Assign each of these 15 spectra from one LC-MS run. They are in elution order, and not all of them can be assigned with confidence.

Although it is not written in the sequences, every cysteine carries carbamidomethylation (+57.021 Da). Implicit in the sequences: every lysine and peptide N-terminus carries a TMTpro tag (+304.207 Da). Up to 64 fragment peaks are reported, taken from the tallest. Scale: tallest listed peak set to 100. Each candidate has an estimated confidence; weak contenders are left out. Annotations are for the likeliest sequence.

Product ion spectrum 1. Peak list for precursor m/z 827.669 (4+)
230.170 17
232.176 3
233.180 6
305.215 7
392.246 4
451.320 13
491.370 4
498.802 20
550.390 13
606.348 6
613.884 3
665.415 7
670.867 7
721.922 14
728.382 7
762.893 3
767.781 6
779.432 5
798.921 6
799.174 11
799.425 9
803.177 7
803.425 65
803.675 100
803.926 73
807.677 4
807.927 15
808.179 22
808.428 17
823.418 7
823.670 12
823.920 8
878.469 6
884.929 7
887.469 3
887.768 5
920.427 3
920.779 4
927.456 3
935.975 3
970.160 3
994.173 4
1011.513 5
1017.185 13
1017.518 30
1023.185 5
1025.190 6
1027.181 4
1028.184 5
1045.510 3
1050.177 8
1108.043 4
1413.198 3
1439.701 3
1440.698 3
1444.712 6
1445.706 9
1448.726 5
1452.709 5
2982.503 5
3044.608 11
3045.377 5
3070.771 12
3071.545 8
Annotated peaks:
721.922	y7++
550.390	y2+
451.320	y1+
823.670	parent-NH3++++ 13C
823.920	parent-NH3++++ 13C2
665.415	y3+
305.215	intact tag
823.418	parent-NH3++++
803.177	parent-H3PO4++++
878.469	y10-H3PO4++
779.432	y8++
392.246	b1+
1108.043	y14-H3PO4++
613.884	y5++
927.456	y10++
935.975	y11-H3PO4++
Top candidate: SGKNSQEDS[Phospho]EDSEEKDVK
Conf.: fairly high, 85%
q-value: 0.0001
Measured neutral mass: 3306.647 Da

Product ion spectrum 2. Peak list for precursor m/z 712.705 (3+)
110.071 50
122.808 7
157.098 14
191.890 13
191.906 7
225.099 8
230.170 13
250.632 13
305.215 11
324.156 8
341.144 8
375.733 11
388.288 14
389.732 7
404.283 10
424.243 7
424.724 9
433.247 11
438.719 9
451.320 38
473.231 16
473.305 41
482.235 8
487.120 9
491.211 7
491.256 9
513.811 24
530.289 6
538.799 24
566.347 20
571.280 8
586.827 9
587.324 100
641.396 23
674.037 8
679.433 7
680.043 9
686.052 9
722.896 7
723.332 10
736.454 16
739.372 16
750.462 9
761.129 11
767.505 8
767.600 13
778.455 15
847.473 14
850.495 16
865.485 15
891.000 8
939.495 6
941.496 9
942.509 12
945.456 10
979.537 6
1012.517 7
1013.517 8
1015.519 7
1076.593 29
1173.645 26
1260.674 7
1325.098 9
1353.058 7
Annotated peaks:
587.324	y8++
110.071	immonium H
473.305	b2-H3PO4+
451.320	y1+
1076.593	y7+
1173.645	y8+
538.799	y7++
641.396	b4-H3PO4+
566.347	y2+
473.231	b6-H2O++
739.372	b4+
850.495	y5+
736.454	y4+
778.455	b5-H3PO4+
865.485	b6-H3PO4+
433.247	b6-H3PO4++
305.215	intact tag
945.456	b6-H2O+
404.283	b1+
438.719	b5++
680.043	parent-H3PO4+++
225.099	int(HS)
341.144	int(PEN)
324.156	int(PPE)
482.235	b6++
571.280	b2+
1260.674	y9+
679.433	y3+
389.732	b5-H3PO4++
979.537	y6+
Top candidate: VS[Phospho]PAHSPPENGLDK
Conf.: high, 99%
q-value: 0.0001
Measured neutral mass: 2135.093 Da

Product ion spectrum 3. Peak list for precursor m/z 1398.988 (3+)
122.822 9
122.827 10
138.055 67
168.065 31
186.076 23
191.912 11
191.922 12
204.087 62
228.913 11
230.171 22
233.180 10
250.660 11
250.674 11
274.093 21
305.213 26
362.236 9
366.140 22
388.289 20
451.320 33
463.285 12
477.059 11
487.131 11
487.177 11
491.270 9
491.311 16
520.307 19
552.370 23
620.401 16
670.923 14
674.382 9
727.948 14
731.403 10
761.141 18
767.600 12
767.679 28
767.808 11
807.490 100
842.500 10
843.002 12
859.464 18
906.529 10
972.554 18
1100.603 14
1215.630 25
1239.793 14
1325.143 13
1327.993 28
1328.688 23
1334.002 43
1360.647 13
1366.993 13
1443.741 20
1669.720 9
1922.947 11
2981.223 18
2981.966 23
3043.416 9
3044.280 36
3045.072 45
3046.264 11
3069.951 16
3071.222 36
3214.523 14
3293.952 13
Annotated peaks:
807.490	y5+
451.320	y1+
305.213	intact tag
1215.630	b10+
552.370	y2+
1443.741	b12+
520.307	b3+
972.554	b8+
859.464	b7+
620.401	y6++
1239.793	y6+
670.923	y7++
1100.603	b9+
727.948	y8++
463.285	b2+
843.002	y10++ 13C
906.529	y12++
731.403	b6+
842.500	y10++
362.236	b1+
674.382	b5+
Top candidate: GTGPGGQLQDLDCS[Phospho]S[Phospho]SDDEGATQNTKPSATK
Conf.: very low, 30%
Other candidates: GTGPGGQLQDLDCSS[Phospho]S[Phospho]DDEGATQNTKPSATK (very low, 30%); GTGPGGQLQDLDCS[Phospho]SS[Phospho]DDEGATQNTKPSATK (very low, 30%)
The peaks do not settle the modification site.
Measured neutral mass: 4193.942 Da

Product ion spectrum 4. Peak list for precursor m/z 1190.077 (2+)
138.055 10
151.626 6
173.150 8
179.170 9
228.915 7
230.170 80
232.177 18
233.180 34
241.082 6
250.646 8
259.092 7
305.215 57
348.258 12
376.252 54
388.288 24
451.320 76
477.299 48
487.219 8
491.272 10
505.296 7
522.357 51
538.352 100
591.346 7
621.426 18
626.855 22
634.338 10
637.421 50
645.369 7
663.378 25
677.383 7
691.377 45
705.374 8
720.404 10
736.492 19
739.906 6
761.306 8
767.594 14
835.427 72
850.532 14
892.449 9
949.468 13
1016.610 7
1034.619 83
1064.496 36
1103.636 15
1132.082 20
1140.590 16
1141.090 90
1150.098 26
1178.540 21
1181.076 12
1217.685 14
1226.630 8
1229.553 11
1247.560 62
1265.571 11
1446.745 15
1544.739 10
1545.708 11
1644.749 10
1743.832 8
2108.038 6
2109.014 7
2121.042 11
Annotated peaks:
538.352	y2+
1141.090	parent-H3PO4++
1034.619	y7+
451.320	y1+
835.427	b5+
1247.560	b10-H3PO4+
305.215	intact tag
376.252	b1+
637.421	y3+
477.299	b2+
1064.496	b8+
663.378	b3+
1178.540	b9+
736.492	y4+
1103.636	y8-H3PO4+
1446.745	y12-H3PO4+
850.532	y5+
1217.685	y9-H3PO4+
949.468	b7+
1181.076	parent-H2O++
348.258	a1+
720.404	b4+
1544.739	y12+
1644.749	b14-H3PO4+
892.449	b6+
1743.832	b15-H3PO4+
1016.610	y7-H2O+
645.369	b3-H2O+
Top candidate: ATWGDGGDNS[Phospho]PSNVVSK
Conf.: fairly high, 90%
Other candidates: ATWGDGGDNSPS[Phospho]NVVSK (very low, 5%)
The peaks do not settle the modification site.
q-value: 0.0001
Measured neutral mass: 2378.139 Da

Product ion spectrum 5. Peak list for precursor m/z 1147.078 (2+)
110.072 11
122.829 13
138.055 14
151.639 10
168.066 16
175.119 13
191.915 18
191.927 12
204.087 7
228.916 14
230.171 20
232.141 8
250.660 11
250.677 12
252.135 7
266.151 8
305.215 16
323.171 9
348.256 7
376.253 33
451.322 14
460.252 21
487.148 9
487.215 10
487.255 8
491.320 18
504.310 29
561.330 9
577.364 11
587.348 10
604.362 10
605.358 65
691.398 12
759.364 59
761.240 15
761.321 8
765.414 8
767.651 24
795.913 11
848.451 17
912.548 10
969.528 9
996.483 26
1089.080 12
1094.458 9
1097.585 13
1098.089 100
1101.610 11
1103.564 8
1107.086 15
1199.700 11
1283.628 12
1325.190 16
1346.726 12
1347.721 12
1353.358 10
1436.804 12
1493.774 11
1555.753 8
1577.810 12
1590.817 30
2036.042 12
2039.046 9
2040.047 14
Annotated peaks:
1098.089	parent-H3PO4++
605.358	b3+
759.364	y7+
376.253	b1+
1590.817	y16-H3PO4+
504.310	b2+
996.483	y10-H3PO4+
460.252	y4+
305.215	intact tag
175.119	y1+
1436.804	b12-H3PO4+
1283.628	y13-H3PO4+
577.364	a3+
1199.700	b9+
795.913	y16-H3PO4++
1493.774	y15-H3PO4+
587.348	b3-H2O+
912.548	b6+
1094.458	y10+
232.141	y2+
348.256	a1+
Top candidate: AQTPPISSLPAS[Phospho]PSDEVGR
Conf.: high, 99%
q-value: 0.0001
Measured neutral mass: 2292.141 Da

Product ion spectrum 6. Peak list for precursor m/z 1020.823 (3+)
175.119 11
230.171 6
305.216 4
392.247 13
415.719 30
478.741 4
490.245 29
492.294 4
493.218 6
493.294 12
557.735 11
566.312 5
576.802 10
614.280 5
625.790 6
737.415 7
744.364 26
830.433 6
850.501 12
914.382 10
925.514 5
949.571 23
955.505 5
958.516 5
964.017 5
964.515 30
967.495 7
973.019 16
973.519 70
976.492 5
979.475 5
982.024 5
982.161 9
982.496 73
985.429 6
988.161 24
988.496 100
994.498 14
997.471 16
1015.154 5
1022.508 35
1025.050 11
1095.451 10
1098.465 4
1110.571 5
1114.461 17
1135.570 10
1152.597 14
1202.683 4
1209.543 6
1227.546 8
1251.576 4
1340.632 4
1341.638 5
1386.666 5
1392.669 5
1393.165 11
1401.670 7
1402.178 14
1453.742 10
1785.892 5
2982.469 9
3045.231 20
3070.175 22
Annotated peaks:
415.719	y7++
490.245	y4+
988.161	parent-H3PO4+++
392.247	b1+
175.119	y1+
830.433	y7+
1015.154	parent-NH3+++
566.312	b3+
478.741	y9-H3PO4++
1098.465	b8+
305.216	intact tag
Top candidate: SSSCGDAELLGQATLP[Oxidation]VGS[Phospho]PSRPMSR
Conf.: medium, 75%
Other candidates: SSSCGDAELLGQATLPVGS[Phospho]PSRPM[Oxidation]SR (very low, 10%)
The peaks do not settle the modification site.
Measured neutral mass: 3059.447 Da

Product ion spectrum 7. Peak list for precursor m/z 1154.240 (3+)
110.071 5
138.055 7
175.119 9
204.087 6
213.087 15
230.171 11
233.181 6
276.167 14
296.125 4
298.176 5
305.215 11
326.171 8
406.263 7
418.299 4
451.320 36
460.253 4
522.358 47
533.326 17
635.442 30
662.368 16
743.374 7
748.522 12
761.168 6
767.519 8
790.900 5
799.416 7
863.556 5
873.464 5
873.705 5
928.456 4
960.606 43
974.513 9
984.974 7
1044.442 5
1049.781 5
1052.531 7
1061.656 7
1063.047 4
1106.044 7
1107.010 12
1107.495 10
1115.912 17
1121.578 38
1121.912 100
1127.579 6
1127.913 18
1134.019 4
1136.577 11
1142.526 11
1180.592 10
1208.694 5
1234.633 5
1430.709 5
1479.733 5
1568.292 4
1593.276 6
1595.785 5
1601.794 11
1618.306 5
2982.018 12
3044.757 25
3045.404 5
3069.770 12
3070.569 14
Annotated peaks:
1121.912	parent-H3PO4+++ 13C
1121.578	parent-H3PO4+++
305.215	intact tag
1136.577	y21++
175.119	y1+
406.263	b1+
799.416	y7+
1052.531	y19++
1127.579	y21-H2O++
790.900	y14++
928.456	y8+
Top candidate: TVS[Phospho]ETSLSPAPSLPEAAQRPEEPVPEAMR
Conf.: low, 40%
Other candidates: TVSET[Phospho]SLSPAPSLPEAAQRPEEPVPEAMR (very low, 20%); TVSETS[Phospho]LSPAPSLPEAAQRPEEPVPEAMR (very low, 15%); TVSETSLS[Phospho]PAPSLPEAAQRPEEPVPEAMR (very low, 15%)
The peaks do not settle the modification site.
Measured neutral mass: 3459.698 Da

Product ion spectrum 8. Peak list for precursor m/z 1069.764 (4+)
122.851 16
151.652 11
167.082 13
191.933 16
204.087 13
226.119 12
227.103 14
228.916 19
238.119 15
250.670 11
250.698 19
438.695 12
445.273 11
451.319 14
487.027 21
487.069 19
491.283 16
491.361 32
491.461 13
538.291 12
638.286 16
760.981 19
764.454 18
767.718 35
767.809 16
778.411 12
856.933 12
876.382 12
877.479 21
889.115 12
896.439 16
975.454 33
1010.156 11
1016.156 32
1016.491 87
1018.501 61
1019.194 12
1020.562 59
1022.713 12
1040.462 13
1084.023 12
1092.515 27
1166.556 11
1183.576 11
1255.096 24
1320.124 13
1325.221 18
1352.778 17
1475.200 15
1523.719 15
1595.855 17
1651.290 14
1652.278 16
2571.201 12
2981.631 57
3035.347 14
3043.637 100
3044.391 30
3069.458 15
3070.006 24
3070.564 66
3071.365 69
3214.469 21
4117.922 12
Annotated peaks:
1016.491	y30+++ 13C
1018.501	y20++
975.454	b6+
1016.156	y30+++
1255.096	y25++
877.479	b6-H3PO4+
638.286	b3-H2O+
896.439	y18++
1475.200	y29++
1523.719	y30++
1651.290	y33++
778.411	b5-H3PO4+
876.382	b5+
Top candidate: S[Phospho]PSYGVPSAPPTLEGSAEEPFPGGGEGPRPGPSSEQLNR
Conf.: low, 55%
Measured neutral mass: 4275.027 Da

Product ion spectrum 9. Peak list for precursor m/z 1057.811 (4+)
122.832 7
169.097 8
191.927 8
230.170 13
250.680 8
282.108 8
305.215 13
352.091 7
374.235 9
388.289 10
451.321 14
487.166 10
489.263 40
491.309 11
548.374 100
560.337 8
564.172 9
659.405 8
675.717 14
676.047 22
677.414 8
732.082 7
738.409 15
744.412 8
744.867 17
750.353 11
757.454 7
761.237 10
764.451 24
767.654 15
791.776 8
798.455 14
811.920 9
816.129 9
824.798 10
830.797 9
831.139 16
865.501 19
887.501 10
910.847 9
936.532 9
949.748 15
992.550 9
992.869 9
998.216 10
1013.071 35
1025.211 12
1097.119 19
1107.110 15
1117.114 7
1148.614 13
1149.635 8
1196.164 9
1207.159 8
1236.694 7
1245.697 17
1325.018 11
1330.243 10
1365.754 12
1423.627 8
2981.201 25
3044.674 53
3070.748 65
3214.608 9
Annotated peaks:
548.374	y2+
1013.071	b13++
764.451	y4+
676.047	b13+++ 13C
865.501	y5+
1097.119	b15++
1245.697	b18++
675.717	b13+++
451.321	y1+
305.215	intact tag
1148.614	y8+
1365.754	b10+
750.353	y11++
1196.164	b17++
936.532	y6+
564.172	int(PSS[Phospho]PD)
677.414	y3+
560.337	a3+
659.405	y3-H2O+
352.091	int(PSS[Phospho])
1236.694	b18-H2O++
Top candidate: ADPVLLNNHSNLKPAPTVPAAPSS[Phospho]PDATSEPK
Conf.: medium, 70%
Other candidates: ADPVLLNNHSNLKPAPTVPAAPS[Phospho]SPDATSEPK (very low, 15%)
The peaks do not settle the modification site.
Measured neutral mass: 4227.215 Da

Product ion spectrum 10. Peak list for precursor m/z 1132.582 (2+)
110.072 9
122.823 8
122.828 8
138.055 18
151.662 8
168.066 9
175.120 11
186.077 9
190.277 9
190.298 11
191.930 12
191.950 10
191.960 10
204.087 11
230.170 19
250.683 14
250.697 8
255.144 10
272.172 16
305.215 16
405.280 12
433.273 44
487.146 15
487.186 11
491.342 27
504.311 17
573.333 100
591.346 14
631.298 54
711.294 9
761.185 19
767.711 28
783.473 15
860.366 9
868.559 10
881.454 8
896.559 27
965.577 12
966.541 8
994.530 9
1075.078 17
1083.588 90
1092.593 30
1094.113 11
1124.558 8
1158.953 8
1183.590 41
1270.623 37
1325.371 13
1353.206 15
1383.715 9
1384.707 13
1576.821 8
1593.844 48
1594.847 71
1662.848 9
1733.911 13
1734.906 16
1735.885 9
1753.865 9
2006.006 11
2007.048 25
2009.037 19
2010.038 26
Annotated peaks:
573.333	b3-H3PO4+
1083.588	parent-H3PO4++
1594.847	y14+ 13C
631.298	y5+
1593.844	y14+
433.273	b1+
1183.590	y10+
1270.623	y11+
896.559	b6-H3PO4+
504.311	b2+
272.172	y2+
1734.906	y16-H3PO4+ 13C
305.215	intact tag
783.473	b5-H3PO4+
1733.911	y16-H3PO4+
1384.707	y12+ 13C
405.280	a1+
175.120	y1+
255.144	y2-NH3+
1383.715	y12+
860.366	y7+
994.530	b6+
1576.821	y14-NH3+
966.541	a6+
881.454	b5+
Top candidate: QAS[Phospho]PLISPLLNDQACPR
Conf.: high, 99%
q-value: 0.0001
Measured neutral mass: 2263.149 Da

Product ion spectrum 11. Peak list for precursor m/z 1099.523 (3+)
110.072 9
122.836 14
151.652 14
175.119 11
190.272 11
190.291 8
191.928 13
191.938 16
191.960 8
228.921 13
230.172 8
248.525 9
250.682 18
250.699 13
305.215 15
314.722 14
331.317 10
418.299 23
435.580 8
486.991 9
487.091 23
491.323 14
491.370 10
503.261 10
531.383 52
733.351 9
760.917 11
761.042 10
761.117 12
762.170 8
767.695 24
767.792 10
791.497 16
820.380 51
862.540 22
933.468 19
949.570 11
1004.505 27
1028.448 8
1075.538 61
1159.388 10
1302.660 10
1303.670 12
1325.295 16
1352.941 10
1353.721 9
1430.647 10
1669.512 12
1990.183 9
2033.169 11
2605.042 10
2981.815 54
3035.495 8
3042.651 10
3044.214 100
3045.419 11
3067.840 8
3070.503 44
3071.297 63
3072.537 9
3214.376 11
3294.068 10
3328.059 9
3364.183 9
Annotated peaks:
1075.538	y10+
531.383	b2+
820.380	y7+
1004.505	y9+
418.299	b1+
862.540	b5+
933.468	y8+
791.497	b4+
305.215	intact tag
1303.670	y12+ 13C
175.119	y1+
949.570	b6+
503.261	y4+
1302.660	y12+
1353.721	b10+
733.351	y6+
Top candidate: ILPYASTSSEGS[Phospho]NSTDNIAALSTEQEAR
Conf.: very low, 35%
Other candidates: ILPYASTSSEGSNS[Phospho]TDNIAALSTEQEAR (very low, 25%); ILPYASTSSEGSNST[Phospho]DNIAALSTEQEAR (very low, 15%); ILPYAST[Phospho]SSEGSNSTDNIAALSTEQEAR (very low, 10%)
The peaks do not settle the modification site.
Measured neutral mass: 3295.547 Da

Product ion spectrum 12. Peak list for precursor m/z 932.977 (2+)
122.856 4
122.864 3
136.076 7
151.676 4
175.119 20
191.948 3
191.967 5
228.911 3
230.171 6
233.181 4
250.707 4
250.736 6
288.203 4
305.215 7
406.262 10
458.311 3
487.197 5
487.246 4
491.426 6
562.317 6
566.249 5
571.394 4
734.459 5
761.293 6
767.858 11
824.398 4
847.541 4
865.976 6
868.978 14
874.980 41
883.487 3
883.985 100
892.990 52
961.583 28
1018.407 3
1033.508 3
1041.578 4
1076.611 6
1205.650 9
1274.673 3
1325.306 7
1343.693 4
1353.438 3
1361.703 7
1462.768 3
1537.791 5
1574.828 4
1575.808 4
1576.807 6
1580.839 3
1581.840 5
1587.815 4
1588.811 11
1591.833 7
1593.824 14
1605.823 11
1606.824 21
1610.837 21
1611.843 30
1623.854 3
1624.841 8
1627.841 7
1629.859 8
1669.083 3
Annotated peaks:
883.985	parent-H3PO4++
961.583	y8+
175.119	y1+
406.262	b1+
1205.650	y10+
136.076	immonium Y
305.215	intact tag
1361.703	y12-H3PO4+
1076.611	y9+
562.317	b3-H3PO4+
734.459	y6+
288.203	y2+
847.541	y7+
571.394	y5+
1033.508	b7-H3PO4+
458.311	y4+
1274.673	y11-H3PO4+
1018.407	b6+
Top candidate: TSS[Phospho]EDNLYLAVLR
Conf.: medium, 80%
Other candidates: TS[Phospho]SEDNLYLAVLR (very low, 20%)
The peaks do not settle the modification site.
Measured neutral mass: 1863.939 Da

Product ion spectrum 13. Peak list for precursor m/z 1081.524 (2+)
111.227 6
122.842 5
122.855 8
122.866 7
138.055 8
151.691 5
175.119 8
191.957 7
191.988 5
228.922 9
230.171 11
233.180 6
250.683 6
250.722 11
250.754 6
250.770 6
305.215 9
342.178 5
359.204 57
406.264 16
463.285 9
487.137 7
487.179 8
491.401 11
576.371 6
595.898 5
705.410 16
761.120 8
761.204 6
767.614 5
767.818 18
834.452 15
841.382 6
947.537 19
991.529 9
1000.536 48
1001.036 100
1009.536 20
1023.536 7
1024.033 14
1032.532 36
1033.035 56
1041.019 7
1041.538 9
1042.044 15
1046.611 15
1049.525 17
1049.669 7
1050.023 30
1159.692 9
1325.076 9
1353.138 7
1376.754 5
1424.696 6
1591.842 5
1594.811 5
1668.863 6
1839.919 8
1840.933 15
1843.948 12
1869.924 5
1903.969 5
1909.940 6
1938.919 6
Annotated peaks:
359.204	y3+
1033.035	parent-H3PO4++ 13C
1032.532	parent-H3PO4++
1050.023	parent-CH4SO++ 13C
947.537	b6+
1049.525	parent-CH4SO++
705.410	b4+
406.264	b1+
834.452	b5+
1046.611	b7+
463.285	b2+
305.215	intact tag
1159.692	b8+
175.119	y1+
576.371	b3+
841.382	y14-H2O++
342.178	y3-NH3+
Top candidate: TGLEELVLSEM[Oxidation]NS[Phospho]PSR
Conf.: medium, 80%
Other candidates: TGLEELVLS[Phospho]EM[Oxidation]NSPSR (very low, 20%)
The peaks do not settle the modification site.
Measured neutral mass: 2161.033 Da

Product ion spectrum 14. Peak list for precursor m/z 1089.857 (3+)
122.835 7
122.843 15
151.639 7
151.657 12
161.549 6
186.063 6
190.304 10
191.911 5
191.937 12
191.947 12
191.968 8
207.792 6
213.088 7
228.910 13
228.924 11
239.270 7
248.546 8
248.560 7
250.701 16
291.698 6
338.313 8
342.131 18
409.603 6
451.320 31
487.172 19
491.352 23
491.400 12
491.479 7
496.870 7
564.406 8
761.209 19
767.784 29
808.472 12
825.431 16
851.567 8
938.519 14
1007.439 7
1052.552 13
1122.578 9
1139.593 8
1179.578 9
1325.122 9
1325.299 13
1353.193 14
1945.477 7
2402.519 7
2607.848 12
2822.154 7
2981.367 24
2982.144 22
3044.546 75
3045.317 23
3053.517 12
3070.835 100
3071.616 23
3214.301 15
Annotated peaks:
451.320	y1+
825.431	b4+
938.519	b5+
1052.552	b6+
808.472	y4+
1122.578	b7-NH3+
564.406	y2+
1139.593	b7+
1007.439	y14-H2O++
Top candidate: LDEYLNSPLPDEIDENS[Phospho]MEDIK
Conf.: fairly high, 85%
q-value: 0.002
Measured neutral mass: 3266.549 Da

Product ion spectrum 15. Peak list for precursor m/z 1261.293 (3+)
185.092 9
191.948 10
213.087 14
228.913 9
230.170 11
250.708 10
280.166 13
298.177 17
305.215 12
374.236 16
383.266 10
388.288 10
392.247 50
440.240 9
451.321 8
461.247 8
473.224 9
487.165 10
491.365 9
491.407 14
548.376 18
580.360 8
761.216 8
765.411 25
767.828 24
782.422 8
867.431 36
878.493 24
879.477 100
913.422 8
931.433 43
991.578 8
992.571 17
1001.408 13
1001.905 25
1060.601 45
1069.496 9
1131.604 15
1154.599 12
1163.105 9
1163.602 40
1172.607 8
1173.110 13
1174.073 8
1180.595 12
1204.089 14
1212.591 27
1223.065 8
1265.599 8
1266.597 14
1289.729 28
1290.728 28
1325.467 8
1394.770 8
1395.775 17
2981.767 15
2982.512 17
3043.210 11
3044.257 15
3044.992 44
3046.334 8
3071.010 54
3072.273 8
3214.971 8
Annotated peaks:
879.477	y5+
867.431	b5+
1290.728	y9+ 13C
1289.729	y9+
305.215	intact tag
440.240	y5++
1069.496	b7+
580.360	y2+
451.321	y1+
782.422	y4+
Top candidate: S[Phospho]PQGLSDTGYSSDGISGSLGEIPSLIPSDEK
Conf.: low, 50%
Other candidates: SPQGLS[Phospho]DTGYSSDGISGSLGEIPSLIPSDEK (very low, 35%)
The peaks do not settle the modification site.
Measured neutral mass: 3780.857 Da

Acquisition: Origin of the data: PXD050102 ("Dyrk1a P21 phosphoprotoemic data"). Sample origin: Mus musculus. Conditions of this sample: material: whole brain; time: postnatal day 21; extract: phosphopeptide immunoaffinity enrichment. Proteins were proteolysed with trypsin. Spectra were acquired by HCD fragmentation; the instrument was Orbitrap Fusion.